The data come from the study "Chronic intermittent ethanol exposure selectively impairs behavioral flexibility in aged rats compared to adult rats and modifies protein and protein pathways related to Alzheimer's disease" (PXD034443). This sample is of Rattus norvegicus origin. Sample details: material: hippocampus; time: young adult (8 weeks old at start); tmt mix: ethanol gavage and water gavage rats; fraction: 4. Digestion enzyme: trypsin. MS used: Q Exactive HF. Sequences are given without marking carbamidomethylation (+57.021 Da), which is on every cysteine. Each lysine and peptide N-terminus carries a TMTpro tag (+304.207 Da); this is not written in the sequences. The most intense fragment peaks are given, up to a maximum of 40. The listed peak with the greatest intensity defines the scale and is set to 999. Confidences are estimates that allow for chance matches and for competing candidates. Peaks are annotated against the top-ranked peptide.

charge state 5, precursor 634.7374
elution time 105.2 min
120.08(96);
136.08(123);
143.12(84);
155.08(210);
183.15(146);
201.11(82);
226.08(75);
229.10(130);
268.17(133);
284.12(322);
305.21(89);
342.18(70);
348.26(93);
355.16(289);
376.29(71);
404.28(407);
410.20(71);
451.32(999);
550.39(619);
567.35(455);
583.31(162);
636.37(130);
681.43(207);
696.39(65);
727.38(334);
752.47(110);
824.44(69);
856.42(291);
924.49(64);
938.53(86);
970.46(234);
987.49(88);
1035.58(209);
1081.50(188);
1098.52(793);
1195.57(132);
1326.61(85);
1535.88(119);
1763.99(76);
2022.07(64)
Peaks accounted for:
- y(1) +K, 451.32
- y(2) +V, 550.39
- y(3) +M, 681.43
- y(4) +A, 752.47
- y(6) +GE, 938.53
- y(7) +P, 1035.58
- b(1) +V, 404.28
- b(2) +Y, 567.35
- b(3) +C, 727.38
- b(4) +E, 856.42
- b(5) +N, 970.46
- b(6) +Q, 1098.52
- b(7) +P, 1195.57
- b(8) +M, 1326.61
- b(6)-NH3, 1081.50
- a(1), 376.29
- PG internal, 155.08
- PM-CO internal, 201.11
- PM internal, 229.10
- PIG internal, 268.17
- PGE internal, 284.12
- PML internal, 342.18
- PGEA internal, 355.16
- PIGLSD internal, 583.31
- imm. Y, 136.08
- whole tag, 305.21
Interpretation: VYCENQPMLPIGLSDIPGEAMVK [confident]
Modifications: only the fixed ones
Molecular formula: C128[13C]14H231N29[15N]4O41S3
Theoretical neutral mass: 3168.6518 Da
Precursor error: -0.4 ppm